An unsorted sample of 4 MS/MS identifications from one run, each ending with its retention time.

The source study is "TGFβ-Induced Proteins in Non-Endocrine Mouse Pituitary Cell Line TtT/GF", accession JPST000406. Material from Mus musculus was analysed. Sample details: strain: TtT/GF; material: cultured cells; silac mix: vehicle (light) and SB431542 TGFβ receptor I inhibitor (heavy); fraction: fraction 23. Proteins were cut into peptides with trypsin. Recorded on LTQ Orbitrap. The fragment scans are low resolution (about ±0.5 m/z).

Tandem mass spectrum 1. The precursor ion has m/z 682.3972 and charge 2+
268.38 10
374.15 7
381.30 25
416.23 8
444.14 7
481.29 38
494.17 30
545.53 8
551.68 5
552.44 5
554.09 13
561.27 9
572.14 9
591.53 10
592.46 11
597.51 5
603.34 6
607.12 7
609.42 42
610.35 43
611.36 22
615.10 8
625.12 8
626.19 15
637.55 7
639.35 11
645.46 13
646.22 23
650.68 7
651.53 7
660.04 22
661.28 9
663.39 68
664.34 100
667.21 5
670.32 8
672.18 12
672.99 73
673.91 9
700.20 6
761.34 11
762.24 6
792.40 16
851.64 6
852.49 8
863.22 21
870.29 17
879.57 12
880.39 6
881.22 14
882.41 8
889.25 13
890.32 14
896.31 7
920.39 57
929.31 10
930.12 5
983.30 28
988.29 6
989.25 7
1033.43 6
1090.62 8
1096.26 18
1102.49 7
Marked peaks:
y4 494.17
y6 +GL 664.34
y7 +Q 792.40
y9 +GA 920.39
y10 +L 1033.43
y11 +G 1090.62
b5 444.14
b7 +GA 572.14
b8 +Q 700.20
b10 +GL 870.29
b11 +I 983.30
b7-H2O 554.09
a5 416.23
a8 672.18
prec-H2O++ 672.99
ID: AAMGLGAQGLILSR(+6) (99%)
RT: 71.5 min

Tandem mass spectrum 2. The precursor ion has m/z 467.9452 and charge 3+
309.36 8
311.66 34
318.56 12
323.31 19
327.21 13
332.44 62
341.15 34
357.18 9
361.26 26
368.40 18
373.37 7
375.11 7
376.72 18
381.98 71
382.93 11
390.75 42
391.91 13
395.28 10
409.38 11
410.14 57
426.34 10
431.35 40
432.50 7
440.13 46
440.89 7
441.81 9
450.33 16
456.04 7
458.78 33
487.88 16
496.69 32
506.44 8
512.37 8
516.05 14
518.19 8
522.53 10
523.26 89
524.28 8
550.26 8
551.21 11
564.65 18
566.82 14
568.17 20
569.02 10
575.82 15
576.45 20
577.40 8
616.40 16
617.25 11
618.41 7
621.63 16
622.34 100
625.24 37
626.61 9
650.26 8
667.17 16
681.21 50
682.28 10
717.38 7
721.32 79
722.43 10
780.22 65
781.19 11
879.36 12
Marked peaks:
y3 +AVK(+6) 323.31
y4 +S 410.14
y6 +VL 622.34
y6++ 311.66
y7 +V 721.32
y7++ 361.26
b7 681.21
b7++ 341.15
b8 +V 780.22
b8++ 390.75
b10++ +VL 496.69
b12++ +SA 575.82
b13++ +V 625.24
b9++ or y9++ 440.13
y5 or b5 523.26
b9 or y9 879.36
b7 isotope 682.28
y7 isotope 722.43
b8 isotope 781.19
ID: LSHANSAVVLSAVK(+6) (99%)
RT: 47.8 min

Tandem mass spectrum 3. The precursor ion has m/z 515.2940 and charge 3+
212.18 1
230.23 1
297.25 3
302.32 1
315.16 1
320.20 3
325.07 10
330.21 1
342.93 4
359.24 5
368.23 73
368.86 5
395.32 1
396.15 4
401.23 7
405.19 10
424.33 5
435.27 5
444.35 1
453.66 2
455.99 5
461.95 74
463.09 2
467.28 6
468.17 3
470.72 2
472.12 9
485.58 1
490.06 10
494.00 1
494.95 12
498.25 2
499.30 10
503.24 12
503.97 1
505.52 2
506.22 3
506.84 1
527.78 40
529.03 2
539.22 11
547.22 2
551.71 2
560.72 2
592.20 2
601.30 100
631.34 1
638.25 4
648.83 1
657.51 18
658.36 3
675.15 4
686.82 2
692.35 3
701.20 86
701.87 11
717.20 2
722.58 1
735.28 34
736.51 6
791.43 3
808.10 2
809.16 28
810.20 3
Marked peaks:
y4 424.33
y5 +D 539.22
y6 +V 638.25
y7 +P 735.28
y7++ 368.23
y8++ +K(+6) 435.27
y9++ +A 470.72
y10++ +G 499.30
y11++ +G 527.78
y12++ +F 601.30
y14++ +SI 701.20
b5 490.06
b8 +GGA 675.15
b9 +K(+6) 809.16
b9++ 405.19
b11++ +PV 503.24
b12++ +D 560.72
y7-H2O 717.20
b4-H2O 325.07
b5-H2O 472.12
b9 isotope 810.20
ID: AASIFGGAK(+6)PVDTAAR(+6) (99%)
RT: 49.0 min

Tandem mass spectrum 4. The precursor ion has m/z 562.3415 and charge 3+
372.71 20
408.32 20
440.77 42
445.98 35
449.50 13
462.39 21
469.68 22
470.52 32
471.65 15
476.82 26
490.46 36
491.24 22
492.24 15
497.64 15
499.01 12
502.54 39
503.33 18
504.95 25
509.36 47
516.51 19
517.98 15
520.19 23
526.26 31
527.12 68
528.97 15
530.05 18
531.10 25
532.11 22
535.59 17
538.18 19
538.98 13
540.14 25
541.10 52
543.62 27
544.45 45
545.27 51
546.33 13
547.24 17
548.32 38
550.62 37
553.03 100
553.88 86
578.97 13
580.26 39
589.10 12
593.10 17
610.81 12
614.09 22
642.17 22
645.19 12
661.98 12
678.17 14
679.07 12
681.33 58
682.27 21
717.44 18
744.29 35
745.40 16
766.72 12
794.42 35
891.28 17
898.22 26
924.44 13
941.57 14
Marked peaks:
y4 408.32
y5 +T 509.36
y6 +A 580.26
y7 +T 681.33
y8 +I 794.42
y9 +F 941.57
y13++ 661.98
b6 645.19
b7 +V 744.29
b7++ 372.71
b8++ +F 445.98
b9++ +I 502.54
b10++ +T 553.03
b14++ 717.44
y7 isotope 682.27
b7 isotope 745.40
ID: DIK(+6)PANVFITATGVVK(+6) (99%)
RT: 77.3 min